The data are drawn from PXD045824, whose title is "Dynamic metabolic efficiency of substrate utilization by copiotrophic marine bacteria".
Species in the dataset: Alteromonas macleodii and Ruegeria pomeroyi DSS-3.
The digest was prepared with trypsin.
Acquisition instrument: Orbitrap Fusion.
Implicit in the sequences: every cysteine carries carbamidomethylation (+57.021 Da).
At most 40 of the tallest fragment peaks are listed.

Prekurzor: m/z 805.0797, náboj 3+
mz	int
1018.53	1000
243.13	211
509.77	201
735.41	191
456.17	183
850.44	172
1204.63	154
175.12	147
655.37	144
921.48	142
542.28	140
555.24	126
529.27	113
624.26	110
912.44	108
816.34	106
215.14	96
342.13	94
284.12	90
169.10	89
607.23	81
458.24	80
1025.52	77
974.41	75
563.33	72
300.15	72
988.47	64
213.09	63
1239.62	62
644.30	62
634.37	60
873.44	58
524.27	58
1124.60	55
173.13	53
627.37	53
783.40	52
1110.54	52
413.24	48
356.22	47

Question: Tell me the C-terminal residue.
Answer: R (arginine).

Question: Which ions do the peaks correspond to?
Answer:
175.12,y1 +R
563.33,y4 +FLQ
634.37,y5 +A
735.41,y6 +T
850.44,y7 +D
921.48,y8 +A
1018.53,y9 +P
509.77,y9^2
1204.63,y11 +SV
243.13,b2 +IE
356.22,b3 +L
542.28,b5 +EG
655.37,b6 +L
524.27,b5-H2O
215.14,a2
627.37,a6
169.10,int(PA)
213.09,int(PD)
284.12,int(PAD)
300.15,int(LEG)
342.13,int(PDE)
413.24,int(LEGL)
456.17,int(PDEN)
555.24,int(PDENV)

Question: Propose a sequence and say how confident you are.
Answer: IELEGLPDENVSVPADTAFLQR
Confidence: near certain, 99%
Looks chimeric with: GERPTLEEIVDKIGPFTSASDGTGDDAGPER (4+, m/z 804.89): y4 458.24, y5 529.27, y6 644.30, b7 783.40, b8 912.44, b9 1025.52, b10 1124.60, b11 1239.62